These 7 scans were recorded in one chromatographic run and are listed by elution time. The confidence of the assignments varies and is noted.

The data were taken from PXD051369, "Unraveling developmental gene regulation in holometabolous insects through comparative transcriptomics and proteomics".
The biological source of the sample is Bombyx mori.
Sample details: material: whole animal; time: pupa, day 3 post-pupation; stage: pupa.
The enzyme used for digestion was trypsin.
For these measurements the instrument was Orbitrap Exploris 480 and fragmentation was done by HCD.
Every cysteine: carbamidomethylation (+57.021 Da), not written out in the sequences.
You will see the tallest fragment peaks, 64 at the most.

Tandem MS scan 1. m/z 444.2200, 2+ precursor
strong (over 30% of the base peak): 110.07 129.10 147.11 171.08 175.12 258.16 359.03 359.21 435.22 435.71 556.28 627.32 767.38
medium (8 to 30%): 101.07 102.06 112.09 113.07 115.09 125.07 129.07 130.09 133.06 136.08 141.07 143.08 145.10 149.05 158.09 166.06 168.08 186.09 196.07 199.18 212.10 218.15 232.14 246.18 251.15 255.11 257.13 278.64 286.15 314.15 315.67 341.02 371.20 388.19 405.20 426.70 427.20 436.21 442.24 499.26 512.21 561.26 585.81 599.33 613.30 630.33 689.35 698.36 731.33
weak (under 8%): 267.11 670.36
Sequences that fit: no confident match
Precursor neutral mass: 886.425 Da

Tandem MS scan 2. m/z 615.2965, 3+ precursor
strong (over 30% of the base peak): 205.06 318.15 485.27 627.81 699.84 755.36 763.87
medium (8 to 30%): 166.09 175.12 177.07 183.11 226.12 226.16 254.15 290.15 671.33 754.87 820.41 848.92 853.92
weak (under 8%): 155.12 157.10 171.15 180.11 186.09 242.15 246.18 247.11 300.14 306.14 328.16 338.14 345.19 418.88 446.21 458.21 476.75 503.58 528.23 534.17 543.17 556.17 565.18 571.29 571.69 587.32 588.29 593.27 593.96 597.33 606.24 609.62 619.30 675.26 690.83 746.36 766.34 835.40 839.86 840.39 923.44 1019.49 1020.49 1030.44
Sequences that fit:
1. M[Oxidation]GIQGSP[Oxidation]GDQGRP[Oxidation]GIP[Oxidation]GR 0.75
Precursor neutral mass: 1842.868 Da
Peak identities: y1 (175.12) | a2 (177.07) | internal-QG (186.09) | b2 (205.06) | internal-IQ (242.15) | b3-CH4SO (254.15) | a3 (290.15) | b3-H2O (300.14) | b3 (318.15) | y3-NH3 (328.16) | y3 (345.19) | b4 (446.21) | y9-NH3++ (476.75) | y9++ (485.27) | y11++ (571.29) | precursor-CH4SO+++ (593.96) | precursor-NH3+++ (609.62) | y12-NH3++ (619.30) | y12++ (627.81) | y13++ (671.33) | y14-H2O++ (690.83) | y14++ (699.84) | y15-H2O++ (754.87) | y15-NH3++ (755.36) | y15++ (763.87) | y16++ (820.41) | y17++ (848.92)

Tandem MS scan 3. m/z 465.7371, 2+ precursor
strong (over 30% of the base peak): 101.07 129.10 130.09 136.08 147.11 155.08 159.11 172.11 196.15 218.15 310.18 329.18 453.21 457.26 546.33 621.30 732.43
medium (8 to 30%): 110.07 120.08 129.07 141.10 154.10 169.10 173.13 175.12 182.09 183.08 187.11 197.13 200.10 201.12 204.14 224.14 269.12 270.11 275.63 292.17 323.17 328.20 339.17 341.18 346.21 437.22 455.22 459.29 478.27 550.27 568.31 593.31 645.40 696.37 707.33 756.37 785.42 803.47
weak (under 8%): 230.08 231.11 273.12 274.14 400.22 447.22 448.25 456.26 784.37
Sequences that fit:
1. QID[Dehydrated]NPAYK 0.50
Precursor neutral mass: 929.460 Da
Peak identities: a1 (101.07) | y1-H2O (129.10) | y1-NH3 (130.09) | Imm-Y (136.08) | y1 (147.11) | b2-H2O (224.14) | y2-H2O (292.17) | y2 (310.18) | b3 (339.17) | b4 (453.21) | y4 (478.27) | b5 (550.27) | a6 (593.31) | b6 (621.30) | a7 (756.37) | b7 (784.37)

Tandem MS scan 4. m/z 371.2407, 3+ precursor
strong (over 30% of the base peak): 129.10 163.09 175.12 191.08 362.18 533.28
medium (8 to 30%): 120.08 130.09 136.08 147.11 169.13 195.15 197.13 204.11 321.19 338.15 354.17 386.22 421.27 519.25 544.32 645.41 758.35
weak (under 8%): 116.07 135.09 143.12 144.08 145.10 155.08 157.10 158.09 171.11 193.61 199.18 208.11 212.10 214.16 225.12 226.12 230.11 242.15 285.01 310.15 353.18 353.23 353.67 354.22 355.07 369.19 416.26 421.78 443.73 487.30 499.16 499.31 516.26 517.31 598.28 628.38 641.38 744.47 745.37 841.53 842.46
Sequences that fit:
1. IGVPVKDVKR isolated at M+1 0.99
Cleavages seen: 6 of 9; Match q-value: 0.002; Precursor neutral mass: 1110.700 Da (M+1 peak); Residues whose order the peaks leave open: I1-G2, D7-K9
Peak identities: a2 (143.12) | y1-NH3 (158.09) | b2 (171.11) | y1 (175.12) | y7++ (421.27) | y4 (517.31) | y5-NH3 (628.38) | y5 (645.41) | y6 (744.47) | y7 (841.53)

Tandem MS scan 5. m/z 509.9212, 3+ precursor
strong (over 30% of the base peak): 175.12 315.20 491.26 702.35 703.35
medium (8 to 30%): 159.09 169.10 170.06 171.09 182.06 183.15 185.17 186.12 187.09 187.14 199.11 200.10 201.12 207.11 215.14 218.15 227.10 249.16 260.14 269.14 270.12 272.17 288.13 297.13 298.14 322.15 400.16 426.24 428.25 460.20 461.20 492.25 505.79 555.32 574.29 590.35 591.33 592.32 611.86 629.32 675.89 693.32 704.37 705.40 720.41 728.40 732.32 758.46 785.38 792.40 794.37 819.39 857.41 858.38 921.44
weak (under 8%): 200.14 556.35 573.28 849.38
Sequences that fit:
1. ITWYIM[Oxidation]TSEHTK isolated at M+2 0.40
Precursor neutral mass: 1526.742 Da (M+2 peak)
Peak identities: Imm-W (159.09) | a2 (187.14) | b2 (215.14) | y6 (702.35) | y6 M+1 (703.35) | y7-CH4SO (785.38) | y7 (849.38)

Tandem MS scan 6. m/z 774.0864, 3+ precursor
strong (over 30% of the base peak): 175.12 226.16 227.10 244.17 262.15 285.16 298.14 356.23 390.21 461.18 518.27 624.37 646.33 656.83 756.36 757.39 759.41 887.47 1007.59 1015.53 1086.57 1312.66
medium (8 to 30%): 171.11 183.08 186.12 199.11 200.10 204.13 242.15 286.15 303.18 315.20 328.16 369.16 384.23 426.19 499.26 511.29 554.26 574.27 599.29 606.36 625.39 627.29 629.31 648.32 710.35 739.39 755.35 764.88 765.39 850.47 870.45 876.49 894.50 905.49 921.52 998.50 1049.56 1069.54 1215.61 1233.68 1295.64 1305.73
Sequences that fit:
1. LGNVPKPSTLPEAQQLQQQSR isolated at M+1 0.99
Cleavages seen: 15 of 20; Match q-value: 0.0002; Precursor neutral mass: 2319.237 Da (M+1 peak); Residues whose order the peaks leave open: L1-G2, P5-T9
Peak identities: b2 (171.11) | y1 (175.12) | internal-PE-CO (199.11) | internal-AQ (200.10) | internal-PK (226.16) | internal-PE (227.10) | internal-QL (242.15) | y2 (262.15) | b3 (285.16) | internal-AQQ (328.16) | a4 (356.23) | b4 (384.23) | y3 (390.21) | y8-H2O++ (499.26) | internal-PKPST (511.29) | y4 (518.27) | internal-PEAQQ (554.26) | internal-PKPSTL (624.37) | y5 (646.33) | y11-NH3++ (648.32) | y11++ (656.83) | y6 (759.41) | y7-NH3 (870.45) | b9-H2O (876.49) | y7 (887.47) | b9 (894.50) | y8-NH3 (998.50) | b10 (1007.59) | y8 (1015.53) | y9-NH3 (1069.54) | y9 (1086.57) | y10 (1215.61) | y11-NH3 (1295.64) | y11 (1312.66)

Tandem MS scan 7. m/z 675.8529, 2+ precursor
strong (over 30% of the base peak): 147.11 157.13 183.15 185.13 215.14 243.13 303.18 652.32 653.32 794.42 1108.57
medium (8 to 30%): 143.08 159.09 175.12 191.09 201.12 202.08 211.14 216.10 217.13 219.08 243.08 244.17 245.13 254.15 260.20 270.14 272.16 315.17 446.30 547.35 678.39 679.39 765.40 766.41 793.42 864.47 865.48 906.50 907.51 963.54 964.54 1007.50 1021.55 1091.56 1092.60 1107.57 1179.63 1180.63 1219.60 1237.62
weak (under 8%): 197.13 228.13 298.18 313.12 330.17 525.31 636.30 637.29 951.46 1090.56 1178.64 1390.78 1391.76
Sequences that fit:
1. IESNLDMTSVLK isolated at M+1 0.70
2. IESN[Deamidated]LDMTSVLK 0.30
Either deamidation, or the instrument picked a heavier isotope.
Precursor neutral mass: 1349.691 Da (M+1 peak)
Peak identities, taking the likeliest candidate: y1 (147.11) | a2 (215.14) | b2 (243.13) | y2 (260.20) | internal-SNL (315.17) | b3 (330.17) | y4 (446.30) | y5 (547.35) | y6 (678.39) | y6 M+1 (679.39) | y7 (793.42) | y7 M+1 (794.42) | y8 (906.50) | y8 M+1 (907.51) | y10-NH3 (1090.56) | y10-NH3 M+1 (1091.56) | y10 (1107.57) | y10 M+1 (1108.57) | y11-NH3 (1219.60)